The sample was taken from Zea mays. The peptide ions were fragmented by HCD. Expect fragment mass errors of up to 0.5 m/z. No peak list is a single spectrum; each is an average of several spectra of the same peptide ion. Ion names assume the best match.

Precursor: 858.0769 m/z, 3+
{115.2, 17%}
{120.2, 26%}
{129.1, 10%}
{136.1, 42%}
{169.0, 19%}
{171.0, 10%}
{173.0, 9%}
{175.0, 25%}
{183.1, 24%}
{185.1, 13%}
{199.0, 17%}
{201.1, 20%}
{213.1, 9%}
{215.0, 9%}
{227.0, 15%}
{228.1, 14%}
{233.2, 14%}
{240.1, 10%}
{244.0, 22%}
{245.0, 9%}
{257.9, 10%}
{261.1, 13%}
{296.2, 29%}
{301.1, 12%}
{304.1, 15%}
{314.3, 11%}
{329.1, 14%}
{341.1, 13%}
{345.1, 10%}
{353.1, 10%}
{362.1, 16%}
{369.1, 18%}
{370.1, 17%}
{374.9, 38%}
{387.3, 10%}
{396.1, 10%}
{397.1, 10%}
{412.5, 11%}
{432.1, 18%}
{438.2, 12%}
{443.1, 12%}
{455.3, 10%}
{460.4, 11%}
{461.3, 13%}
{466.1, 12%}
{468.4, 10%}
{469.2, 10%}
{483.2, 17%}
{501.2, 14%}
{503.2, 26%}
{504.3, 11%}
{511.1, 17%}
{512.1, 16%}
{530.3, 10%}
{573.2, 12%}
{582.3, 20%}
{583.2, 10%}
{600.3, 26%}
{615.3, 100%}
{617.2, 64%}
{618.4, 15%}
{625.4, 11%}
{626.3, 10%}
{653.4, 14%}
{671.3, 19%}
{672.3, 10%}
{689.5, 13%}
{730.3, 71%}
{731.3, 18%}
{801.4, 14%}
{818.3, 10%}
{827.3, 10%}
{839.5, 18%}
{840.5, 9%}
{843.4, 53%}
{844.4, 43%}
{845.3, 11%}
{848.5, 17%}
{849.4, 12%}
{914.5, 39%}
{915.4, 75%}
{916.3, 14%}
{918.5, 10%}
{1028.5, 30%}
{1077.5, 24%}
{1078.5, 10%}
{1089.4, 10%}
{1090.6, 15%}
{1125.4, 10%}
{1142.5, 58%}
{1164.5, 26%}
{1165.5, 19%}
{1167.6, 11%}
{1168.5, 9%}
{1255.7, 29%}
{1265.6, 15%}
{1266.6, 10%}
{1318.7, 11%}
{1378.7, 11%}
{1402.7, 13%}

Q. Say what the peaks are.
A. 730.3 (y6+), 617.2 (y5+), 843.4 (y7+), 136.1 (immonium Y), 914.5 (y8+), 600.3 (b6+), 503.2 (y4+), 1164.5 (y10+), 175.0 (y1+), 1077.5 (y9+), 244.0 (b2+), 1165.5 (y10+ isotope), 671.3 (b7+), 432.1 (y3+), 731.3 (y6+ isotope), 483.2 (b5-H2O+), 1265.6 (y11+), 618.4 (y5+ isotope), 304.1 (y2+), 227.0 (b2-NH3+), 501.2 (b5+), 301.1 (b3+), 504.3 (y4+ isotope), 818.3 (b8+), 672.3 (b7+ isotope), 1078.5 (y9+ isotope), 1266.6 (y11+ isotope)

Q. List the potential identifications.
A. DQGSLVAFEDGSTTSYALLNAQER
How sure: 99%

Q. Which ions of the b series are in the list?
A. b2, b3, b5, b6, b7 and b8.

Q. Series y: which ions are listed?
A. y1, y2, y3, y4, y5, y6, y7, y8, y9, y10 and y11.

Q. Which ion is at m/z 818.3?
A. The peak at m/z 818.3 is assigned to b8+, which represents the first 8 residues (DQGSLVAF), charge 1+.